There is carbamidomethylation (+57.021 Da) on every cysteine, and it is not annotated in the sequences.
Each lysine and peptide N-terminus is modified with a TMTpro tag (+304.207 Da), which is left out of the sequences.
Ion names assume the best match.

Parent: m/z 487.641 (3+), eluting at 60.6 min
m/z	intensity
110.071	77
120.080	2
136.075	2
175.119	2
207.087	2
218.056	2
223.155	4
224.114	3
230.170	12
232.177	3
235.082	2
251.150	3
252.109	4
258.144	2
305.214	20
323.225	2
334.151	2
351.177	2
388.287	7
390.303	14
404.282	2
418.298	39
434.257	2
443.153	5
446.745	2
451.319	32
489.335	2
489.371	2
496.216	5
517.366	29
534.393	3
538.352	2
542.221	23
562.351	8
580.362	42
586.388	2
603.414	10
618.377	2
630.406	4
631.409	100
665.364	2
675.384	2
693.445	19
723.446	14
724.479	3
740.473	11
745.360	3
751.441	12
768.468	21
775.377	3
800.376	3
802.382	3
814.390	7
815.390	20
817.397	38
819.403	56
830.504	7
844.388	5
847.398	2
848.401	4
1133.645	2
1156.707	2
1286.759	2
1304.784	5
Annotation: y1 +K = 451.319; y2 +E = 580.362; y3 +L = 693.445; y4 +H = 830.504; b1 +I = 418.298; b2 +V = 517.366; b3 +N = 631.409; b4 +H = 768.468; y2-H2O = 562.351; b4-NH3 = 751.441; a1 = 390.303; a2 = 489.371; a3 = 603.414; a4 = 740.473; internal-HL-CO = 223.155; internal-NH-CO = 224.114; internal-HL = 251.150; internal-NH = 252.109; internal-VNH = 351.177; imm H = 110.071; cleaved tag = 305.214
Suggested sequence: IVNHLEK
Match confidence: 0.99
Modifications: only the fixed ones | Elemental formula: C54[13C]14H115N13[15N]4O17 | Monoisotopic mass: 1459.9008 Da | Bonds covered: 6 of 6 | Protein: Nestin (Nes, Q6P5H2) | Order taken from the database: none

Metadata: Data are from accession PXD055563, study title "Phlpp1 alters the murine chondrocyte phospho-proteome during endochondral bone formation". Sample origin: Mus musculus. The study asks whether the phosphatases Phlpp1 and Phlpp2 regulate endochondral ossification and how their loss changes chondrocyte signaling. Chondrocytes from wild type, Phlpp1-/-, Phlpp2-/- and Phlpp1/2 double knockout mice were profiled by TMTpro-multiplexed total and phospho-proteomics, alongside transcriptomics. Sample details: material: chondrocytes; extract: total protein (unenriched); fraction: 12. The proteins underwent trypsin digestion. Note that the instrument was Orbitrap Fusion Lumos.